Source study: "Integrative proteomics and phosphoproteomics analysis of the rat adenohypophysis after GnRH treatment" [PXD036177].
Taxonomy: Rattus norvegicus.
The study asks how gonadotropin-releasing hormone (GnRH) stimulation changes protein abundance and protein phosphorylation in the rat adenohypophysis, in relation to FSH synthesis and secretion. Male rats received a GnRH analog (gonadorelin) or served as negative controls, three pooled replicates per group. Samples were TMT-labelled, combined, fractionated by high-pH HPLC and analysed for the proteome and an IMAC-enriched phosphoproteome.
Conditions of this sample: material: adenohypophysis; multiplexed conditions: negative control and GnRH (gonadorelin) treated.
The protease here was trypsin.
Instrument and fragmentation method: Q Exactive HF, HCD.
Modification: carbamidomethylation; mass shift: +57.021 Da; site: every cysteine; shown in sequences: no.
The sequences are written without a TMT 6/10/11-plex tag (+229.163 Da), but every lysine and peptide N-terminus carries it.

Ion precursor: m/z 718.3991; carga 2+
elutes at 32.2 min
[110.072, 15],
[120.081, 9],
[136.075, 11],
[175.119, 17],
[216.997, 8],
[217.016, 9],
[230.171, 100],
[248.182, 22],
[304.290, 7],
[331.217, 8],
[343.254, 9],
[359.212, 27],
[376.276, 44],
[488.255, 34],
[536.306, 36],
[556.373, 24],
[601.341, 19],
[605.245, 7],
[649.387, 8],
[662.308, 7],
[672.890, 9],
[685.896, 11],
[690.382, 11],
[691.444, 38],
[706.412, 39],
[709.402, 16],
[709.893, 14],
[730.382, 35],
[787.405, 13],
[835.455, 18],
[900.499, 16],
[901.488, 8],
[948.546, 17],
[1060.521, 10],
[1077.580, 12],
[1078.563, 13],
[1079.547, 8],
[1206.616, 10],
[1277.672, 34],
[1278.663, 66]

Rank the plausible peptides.
EELEGICK
Certainty: 99%
Lower-ranked matches: none close

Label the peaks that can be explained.
230.171: tag ion; 376.276: y1; 706.412: y4; 536.306: y2; 730.382: b4; 488.255: b2; 359.212: b1; 601.341: b3; 835.455: y5; 948.546: y6; 787.405: b5; 1077.580: y7; 1060.521: b7; 649.387: y3; 331.217: a1

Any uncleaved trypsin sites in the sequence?
No, none.